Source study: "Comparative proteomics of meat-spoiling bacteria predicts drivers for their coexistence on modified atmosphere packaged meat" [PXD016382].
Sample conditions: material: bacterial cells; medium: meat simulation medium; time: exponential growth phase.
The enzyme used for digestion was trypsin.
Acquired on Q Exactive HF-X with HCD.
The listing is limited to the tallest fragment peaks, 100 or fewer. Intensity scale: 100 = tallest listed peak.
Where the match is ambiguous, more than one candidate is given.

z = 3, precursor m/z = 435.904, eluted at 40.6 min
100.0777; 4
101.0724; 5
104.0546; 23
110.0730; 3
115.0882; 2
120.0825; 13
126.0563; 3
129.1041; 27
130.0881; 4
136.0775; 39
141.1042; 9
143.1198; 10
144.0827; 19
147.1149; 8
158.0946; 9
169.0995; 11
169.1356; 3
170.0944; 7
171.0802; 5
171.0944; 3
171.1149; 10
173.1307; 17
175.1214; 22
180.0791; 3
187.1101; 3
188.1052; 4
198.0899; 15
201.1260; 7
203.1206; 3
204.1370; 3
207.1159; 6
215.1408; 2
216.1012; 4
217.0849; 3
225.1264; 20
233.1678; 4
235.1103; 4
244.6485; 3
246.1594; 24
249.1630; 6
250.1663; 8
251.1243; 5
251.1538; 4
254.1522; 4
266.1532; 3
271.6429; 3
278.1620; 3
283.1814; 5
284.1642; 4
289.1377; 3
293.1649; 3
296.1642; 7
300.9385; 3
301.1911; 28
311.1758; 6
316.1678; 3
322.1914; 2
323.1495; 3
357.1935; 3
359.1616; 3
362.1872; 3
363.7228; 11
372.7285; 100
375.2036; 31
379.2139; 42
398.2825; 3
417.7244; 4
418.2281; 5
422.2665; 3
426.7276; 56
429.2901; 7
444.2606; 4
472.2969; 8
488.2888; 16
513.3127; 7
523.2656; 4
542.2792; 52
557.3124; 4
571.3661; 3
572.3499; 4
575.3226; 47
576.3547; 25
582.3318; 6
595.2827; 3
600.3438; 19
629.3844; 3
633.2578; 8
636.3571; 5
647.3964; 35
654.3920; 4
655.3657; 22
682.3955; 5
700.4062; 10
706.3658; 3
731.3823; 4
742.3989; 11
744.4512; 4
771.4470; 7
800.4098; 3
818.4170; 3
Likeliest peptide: KLGVDSMSLEAR 0.99
Formula: C54H96N16O19S | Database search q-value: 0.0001 | Taxon: Leuconostoc gasicomitatum | Observed mass: 1304.690 Da | Residues whose order the peaks leave open: K1-V4
Fragment ions:
m/z 175.1214: y1
m/z 246.1594: y2
m/z 375.2036: y3
m/z 188.1052: y3^2+
m/z 488.2888: y4
m/z 244.6485: y4^2+
m/z 575.3226: y5
m/z 706.3658: y6
m/z 398.2825: b4
m/z 513.3127: b5
m/z 600.3438: b6
m/z 731.3823: b7
m/z 818.4170: b8
m/z 158.0946: y1-NH3
m/z 357.1935: y3-H2O
m/z 557.3124: y5-H2O
m/z 141.1042: b3-H2O^2+
m/z 582.3318: b6-H2O
m/z 800.4098: b8-H2O
m/z 572.3499: a6
m/z 359.1616: internal GVDS
m/z 104.0546: M immonium
Likely interfering peptide: QSIYGFR, 2+, precursor 435.73. Ions: b2 216.1012, y2 322.1914, y3 379.2139, y4 542.2792, y5 655.3657, y6 742.3989